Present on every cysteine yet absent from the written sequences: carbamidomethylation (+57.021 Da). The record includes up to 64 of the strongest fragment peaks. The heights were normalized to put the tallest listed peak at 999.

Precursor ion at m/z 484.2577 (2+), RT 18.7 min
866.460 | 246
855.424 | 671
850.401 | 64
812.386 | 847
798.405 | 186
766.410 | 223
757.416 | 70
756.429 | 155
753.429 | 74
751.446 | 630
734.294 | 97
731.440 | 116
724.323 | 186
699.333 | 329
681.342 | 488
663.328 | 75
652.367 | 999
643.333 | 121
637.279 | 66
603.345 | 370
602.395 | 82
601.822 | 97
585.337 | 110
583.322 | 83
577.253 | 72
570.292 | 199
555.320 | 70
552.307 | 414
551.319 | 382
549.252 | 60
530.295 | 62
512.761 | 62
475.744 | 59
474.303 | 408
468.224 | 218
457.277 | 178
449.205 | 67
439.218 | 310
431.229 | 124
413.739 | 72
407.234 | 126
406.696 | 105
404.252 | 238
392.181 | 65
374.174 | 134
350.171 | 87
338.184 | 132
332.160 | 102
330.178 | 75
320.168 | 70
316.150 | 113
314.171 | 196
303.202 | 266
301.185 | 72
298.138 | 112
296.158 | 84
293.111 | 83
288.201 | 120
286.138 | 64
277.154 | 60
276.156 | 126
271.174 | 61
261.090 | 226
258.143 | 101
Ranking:
1. TDVTFTVGK (confidence 99%)
Molecular formula: C43H70N10O15 | Calculated monoisotopic mass: 966.5022 Da | Precursor mass error: -1.4 ppm | Backbone bonds with an ion: 5 of 8 | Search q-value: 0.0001 | From protein: Aspartokinase (MXAN_3466, Q1D6R0) | Observed mass: 966.501 Da | Order taken from the database: D2-V3, V7-K9
Assignments: y3 303.202 | y4 404.252 | y5 551.319 | y6 652.367 | y8 866.460 | b3 316.150 | b3-H2O 298.138 | precursor-NH3(2+) 475.744 | internal-TVG 258.143 | internal-TFT-H2O 332.160 | internal-TFT 350.171
Another precursor seems to contribute: GVMEIYEK/2 at m/z 484.74, with y2 276.156 | y3 439.218 | y4 552.307 | y5 681.342 | y6 812.386

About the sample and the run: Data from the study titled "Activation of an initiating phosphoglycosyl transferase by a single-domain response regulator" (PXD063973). Organism(s): Myxococcus xanthus DK 1622. Sample details: strain: DK1622 background; material: cells. Protease for the digest: trypsin. These are HCD spectra acquired on Orbitrap Exploris 480.